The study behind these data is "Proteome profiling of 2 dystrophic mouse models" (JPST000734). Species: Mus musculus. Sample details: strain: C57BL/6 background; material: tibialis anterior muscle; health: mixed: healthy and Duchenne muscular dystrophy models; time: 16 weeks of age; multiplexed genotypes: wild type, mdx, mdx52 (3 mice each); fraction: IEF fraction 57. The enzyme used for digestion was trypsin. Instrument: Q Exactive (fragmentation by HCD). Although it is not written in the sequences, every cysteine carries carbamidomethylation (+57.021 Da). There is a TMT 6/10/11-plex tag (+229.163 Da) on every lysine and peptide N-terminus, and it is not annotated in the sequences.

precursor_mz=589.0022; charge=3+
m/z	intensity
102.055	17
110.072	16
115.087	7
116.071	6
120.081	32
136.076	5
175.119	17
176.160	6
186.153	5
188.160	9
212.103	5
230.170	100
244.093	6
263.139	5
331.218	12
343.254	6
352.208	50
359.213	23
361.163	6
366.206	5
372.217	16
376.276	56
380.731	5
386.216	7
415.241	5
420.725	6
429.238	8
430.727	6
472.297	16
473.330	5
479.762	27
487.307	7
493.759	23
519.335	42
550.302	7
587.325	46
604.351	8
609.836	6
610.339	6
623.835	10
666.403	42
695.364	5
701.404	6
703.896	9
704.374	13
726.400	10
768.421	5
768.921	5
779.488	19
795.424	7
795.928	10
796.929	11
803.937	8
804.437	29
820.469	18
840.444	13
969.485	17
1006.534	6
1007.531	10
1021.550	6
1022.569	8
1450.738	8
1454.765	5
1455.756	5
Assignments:
y1 +K 376.276
y2 +E(+14.02) 519.335
y3 +F 666.403
y4 +L 779.488
y6 +NE 1022.569
y9++ +LDR 703.896
b1 +E 359.213
b2 +L 472.297
b3 +D 587.325
b4++ +R 372.217
b5++ +N 429.238
b6++ +E 493.759
b7++ +L 550.302
b8++ +F 623.835
b9++ +E(+14.02) 695.364
b4-NH3 726.400
b5-NH3 840.444
b5-NH3++ 420.725
b6-NH3 969.485
a1 331.218
int. NE 244.093
E immonium 102.055
F immonium 120.081
tag ion 230.170
Assignment: ELDRNELFE(+14.02)K (0.90)
Mods: methylation on E9
Elemental formula: C73[13C]8H131N17[15N]2O24
Share of listed intensity explained: 59%
Bonds covered: 9 of 9
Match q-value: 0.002
Residues the ladder does not order: none